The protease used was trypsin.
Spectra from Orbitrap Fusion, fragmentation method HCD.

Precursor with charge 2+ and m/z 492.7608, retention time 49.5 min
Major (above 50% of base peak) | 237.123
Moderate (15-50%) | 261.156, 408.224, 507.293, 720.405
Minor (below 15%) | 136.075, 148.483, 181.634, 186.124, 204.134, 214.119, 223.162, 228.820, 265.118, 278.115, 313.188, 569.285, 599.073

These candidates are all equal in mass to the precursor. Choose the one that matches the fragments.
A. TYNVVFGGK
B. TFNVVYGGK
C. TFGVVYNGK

A

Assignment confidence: 99%
Matched peaks: 237.123 is a2+; 720.405 is y7+; 408.224 is y4+; 507.293 is y5+; 261.156 is y3+; 265.118 is b2+; 313.188 is internal NVV; 136.075 is imm Y; 214.119 is internal NV; 186.124 is y2-H2O+; 204.134 is y2+; 278.115 is internal YN